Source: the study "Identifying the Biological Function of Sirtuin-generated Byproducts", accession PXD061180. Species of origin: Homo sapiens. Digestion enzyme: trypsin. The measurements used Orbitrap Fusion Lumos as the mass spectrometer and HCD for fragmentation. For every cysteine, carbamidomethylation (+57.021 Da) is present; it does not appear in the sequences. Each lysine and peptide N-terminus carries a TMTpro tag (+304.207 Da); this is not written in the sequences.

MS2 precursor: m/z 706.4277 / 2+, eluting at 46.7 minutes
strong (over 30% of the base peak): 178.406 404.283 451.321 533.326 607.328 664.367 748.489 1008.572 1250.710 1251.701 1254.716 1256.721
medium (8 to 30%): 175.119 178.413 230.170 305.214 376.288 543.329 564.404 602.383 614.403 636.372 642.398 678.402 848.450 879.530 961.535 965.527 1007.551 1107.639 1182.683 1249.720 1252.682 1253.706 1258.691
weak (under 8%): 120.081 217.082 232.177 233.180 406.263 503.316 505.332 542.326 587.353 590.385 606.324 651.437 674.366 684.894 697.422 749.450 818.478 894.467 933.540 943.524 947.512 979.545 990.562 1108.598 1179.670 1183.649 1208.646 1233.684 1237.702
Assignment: VEMPSLK [0.99]
Formula: C51[13C]14H112N10[15N]4O17S | Theoretical neutral mass: 1410.8402 Da | Explained intensity: 43% | Backbone bonds with an ion: 6 of 6 | Source protein: Protein AHNAK2 (AHNAK2, Q8IVF2) | Organism: Homo sapiens | Measured neutral mass: 1410.841 Da
Annotated peaks: y1+ 451.32 | y2+ 564.40 | y3+ 651.44 | y4+ 748.49 | y5+ 879.53 | y6+ 1008.57 | b1+ 404.28 | b2+ 533.33 | b3+ 664.37 | b5+ 848.45 | b6+ 961.54 | y6-H2O+ 990.56 | b6-H2O+ 943.52 | a1+ 376.29 | a2+ 505.33 | a3+ 636.37 | a6+ 933.54 | precursor-H2O++ 697.42 | cleaved tag 305.21